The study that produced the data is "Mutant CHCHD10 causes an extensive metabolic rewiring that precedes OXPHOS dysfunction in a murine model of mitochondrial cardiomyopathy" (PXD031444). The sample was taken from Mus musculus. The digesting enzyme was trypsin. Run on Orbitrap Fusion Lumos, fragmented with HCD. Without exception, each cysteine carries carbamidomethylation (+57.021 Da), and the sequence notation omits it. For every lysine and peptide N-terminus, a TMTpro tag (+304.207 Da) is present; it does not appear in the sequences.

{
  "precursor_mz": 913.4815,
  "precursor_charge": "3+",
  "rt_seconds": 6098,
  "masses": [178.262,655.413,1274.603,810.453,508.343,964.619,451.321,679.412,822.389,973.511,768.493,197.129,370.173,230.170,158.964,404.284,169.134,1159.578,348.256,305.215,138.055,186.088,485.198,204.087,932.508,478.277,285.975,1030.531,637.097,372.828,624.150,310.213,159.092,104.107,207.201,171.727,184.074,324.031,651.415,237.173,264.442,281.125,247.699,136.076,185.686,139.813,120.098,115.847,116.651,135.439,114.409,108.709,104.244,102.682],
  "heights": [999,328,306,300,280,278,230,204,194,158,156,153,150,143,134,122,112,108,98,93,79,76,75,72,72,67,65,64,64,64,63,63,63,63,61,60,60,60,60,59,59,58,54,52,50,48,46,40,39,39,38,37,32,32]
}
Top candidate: VQFMYGEDPSNAMPVIFGK
Reliability: 99%
Competing matches: none in contention
Molecular formula: C113[13C]14H194N24[15N]4O34S2 | Theoretical neutral mass: 2737.4105 Da | Precursor error: +4.4 ppm | Intensity explained: 51% | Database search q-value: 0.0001 | Observed mass: 2737.423 Da
Peak identities: y(1) (451.321) | y(2) (508.343) | y(3) (655.413) | y(4) (768.493) | y(6) (964.619) | b(1) (404.284) | b(3) (679.412) | b(4) (810.453) | b(5) (973.511) | b(6) (1030.531) | b(7) (1159.578) | b(8) (1274.603) | a(3) (651.415) | int. PV-CO (169.134) | int. NA (186.088) | int. PV (197.129) | int. PVI (310.213) | int. PSNA (370.173) | imm Y (136.076) | whole tag (305.215)